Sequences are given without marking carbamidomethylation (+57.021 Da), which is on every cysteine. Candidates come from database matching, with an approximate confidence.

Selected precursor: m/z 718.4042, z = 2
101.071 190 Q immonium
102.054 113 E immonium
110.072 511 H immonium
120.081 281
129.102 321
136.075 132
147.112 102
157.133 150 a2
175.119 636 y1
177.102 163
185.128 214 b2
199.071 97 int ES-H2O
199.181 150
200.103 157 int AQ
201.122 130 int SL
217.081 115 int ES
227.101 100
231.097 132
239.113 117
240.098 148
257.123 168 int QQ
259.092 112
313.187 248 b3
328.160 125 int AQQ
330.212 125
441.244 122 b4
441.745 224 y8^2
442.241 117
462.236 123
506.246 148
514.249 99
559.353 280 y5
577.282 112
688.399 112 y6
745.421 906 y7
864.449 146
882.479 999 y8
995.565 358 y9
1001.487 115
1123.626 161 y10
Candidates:
  LAQQLHGESLLAR (very high, 99%)
Modifications: none | Error: -0.3 ppm | Intensity explained: 69% | Bond coverage: 8 of 12

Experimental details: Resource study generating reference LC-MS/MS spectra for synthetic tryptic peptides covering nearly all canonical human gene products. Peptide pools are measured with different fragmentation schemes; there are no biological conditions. Sample conditions: run type: standard. Which fragmentation method? HCD. The sample consists of synthetic peptides.